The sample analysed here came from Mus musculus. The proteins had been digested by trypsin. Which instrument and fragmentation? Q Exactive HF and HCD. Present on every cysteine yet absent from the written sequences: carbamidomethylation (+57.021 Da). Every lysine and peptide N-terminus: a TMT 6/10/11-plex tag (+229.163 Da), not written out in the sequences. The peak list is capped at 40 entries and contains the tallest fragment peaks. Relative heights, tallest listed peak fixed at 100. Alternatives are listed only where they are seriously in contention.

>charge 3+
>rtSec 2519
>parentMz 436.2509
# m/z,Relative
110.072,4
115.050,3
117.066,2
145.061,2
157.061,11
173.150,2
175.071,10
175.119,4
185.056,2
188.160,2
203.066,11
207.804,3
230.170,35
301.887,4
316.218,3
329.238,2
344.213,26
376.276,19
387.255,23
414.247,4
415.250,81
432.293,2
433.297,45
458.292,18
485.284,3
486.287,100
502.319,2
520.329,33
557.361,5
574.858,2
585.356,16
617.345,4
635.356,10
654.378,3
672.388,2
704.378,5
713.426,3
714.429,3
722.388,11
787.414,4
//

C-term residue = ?
K, lysine.

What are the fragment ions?
internal SG-CO at 117.066 | internal SG at 145.061 | internal SD-CO at 175.071 | internal SD-H2O at 185.056 | internal SD at 203.066 | cleaved tag at 230.170 | a1 at 316.218 | b1 at 344.213 | y1 at 376.276 | a2 at 387.255 | b2 at 415.250 | y2 at 433.297 | a3 at 458.292 | b3 at 486.287 | y3-H2O at 502.319 | y3 at 520.329 | a4 at 557.361 | b4 at 585.356 | y4-H2O at 617.345 | y4 at 635.356 | b5-H2O at 654.378 | b5 at 672.388 | y5-H2O at 704.378 | y5 at 722.388 | b6 at 787.414

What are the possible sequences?
1. NAAVSDSGK, 99%